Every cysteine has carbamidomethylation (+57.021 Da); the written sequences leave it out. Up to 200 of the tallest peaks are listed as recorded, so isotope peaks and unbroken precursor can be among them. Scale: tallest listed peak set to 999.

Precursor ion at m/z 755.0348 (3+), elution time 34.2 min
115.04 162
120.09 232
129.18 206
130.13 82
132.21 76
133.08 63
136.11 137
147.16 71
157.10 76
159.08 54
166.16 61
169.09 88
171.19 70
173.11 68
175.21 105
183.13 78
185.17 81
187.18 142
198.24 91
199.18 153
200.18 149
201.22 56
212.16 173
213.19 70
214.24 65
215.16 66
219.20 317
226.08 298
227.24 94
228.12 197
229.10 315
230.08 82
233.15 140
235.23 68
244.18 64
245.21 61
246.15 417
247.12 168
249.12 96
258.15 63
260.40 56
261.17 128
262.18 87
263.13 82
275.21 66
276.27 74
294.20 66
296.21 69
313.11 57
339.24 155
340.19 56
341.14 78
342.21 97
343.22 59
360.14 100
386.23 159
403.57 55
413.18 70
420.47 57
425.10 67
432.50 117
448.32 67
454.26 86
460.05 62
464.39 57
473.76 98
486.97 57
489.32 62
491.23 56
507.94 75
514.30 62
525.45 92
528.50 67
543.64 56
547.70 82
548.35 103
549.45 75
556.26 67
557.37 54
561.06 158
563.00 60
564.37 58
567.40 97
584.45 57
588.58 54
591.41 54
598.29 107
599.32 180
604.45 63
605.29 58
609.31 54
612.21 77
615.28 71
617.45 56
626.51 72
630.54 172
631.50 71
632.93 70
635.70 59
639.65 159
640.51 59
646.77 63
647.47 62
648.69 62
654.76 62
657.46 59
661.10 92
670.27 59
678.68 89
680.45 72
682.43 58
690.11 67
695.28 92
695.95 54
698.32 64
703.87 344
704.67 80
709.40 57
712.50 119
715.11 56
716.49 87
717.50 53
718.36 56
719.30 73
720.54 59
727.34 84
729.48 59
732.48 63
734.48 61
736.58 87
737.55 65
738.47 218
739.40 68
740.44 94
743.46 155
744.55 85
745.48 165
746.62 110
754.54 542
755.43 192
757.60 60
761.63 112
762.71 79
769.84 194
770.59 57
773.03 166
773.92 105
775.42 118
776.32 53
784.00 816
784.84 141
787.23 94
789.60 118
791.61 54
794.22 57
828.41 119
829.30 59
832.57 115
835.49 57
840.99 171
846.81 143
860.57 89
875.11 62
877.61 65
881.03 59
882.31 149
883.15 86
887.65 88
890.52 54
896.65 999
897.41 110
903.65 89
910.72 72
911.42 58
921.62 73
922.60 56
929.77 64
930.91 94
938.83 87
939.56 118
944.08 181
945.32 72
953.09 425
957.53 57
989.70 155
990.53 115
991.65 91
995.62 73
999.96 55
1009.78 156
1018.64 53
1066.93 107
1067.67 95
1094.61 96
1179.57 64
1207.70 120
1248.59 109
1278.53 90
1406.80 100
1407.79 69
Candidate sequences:
* VFSNENHEHIAQCPQLLNI, very high, 99%
Modified residues: only the fixed ones | Theoretical neutral mass: 2262.0852 Da | Matched intensity: 26% | Bond coverage: 14 of 18 | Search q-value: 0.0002 | Protein match: Large ribosomal subunit protein uL13 (rplM, P57471)
Peak identities:
| m/z | ion |
|---|---|
| 120.09 | Imm-F |
| 132.21 | y1 |
| 219.20 | a2 |
| 228.12 | y2-H2O |
| 229.10 | b2-H2O or y2-NH3 |
| 246.15 | y2 |
| 342.21 | y3-NH3 |
| 448.32 | b4 |
| 454.26 | y4-H2O |
| 547.70 | b9^2+ |
| 703.87 | b12^2+ |
| 784.00 | b13^2+ |
| 787.23 | y13^2+ |
| 828.41 | b7 |
| 829.30 | b7 13C |
| 832.57 | b14^2+ |
| 896.65 | b15^2+ |
| 953.09 | b16^2+ |
| 957.53 | b8 |
| 1009.78 | b17^2+ |
| 1094.61 | b9 |
| 1207.70 | b10 |
| 1278.53 | b11 |
| 1406.80 | b12 |
| 1407.79 | b12 13C |

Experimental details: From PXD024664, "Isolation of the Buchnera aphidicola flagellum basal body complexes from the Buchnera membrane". Origin (species): Buchnera aphidicola str. APS (Acyrthosiphon pisum). Tests a procedure to isolate flagellum basal body complexes from the membrane of the aphid endosymbiont Buchnera aphidicola. Samples were taken at five successive purification steps (lysate, pH 10, first spin, third spin, final pellet) and analysed by proteomics to follow the enrichment of flagellum-related proteins. Conditions of this sample: strain: APS (symbiont of Acyrthosiphon pisum); material: Buchnera cells isolated from pea aphids; host: Acyrthosiphon pisum line LSR1, 4th instar. Protease: trypsin. MS/MS acquired on Orbitrap Fusion. Fragment masses are of low resolution, good to about 0.5 m/z.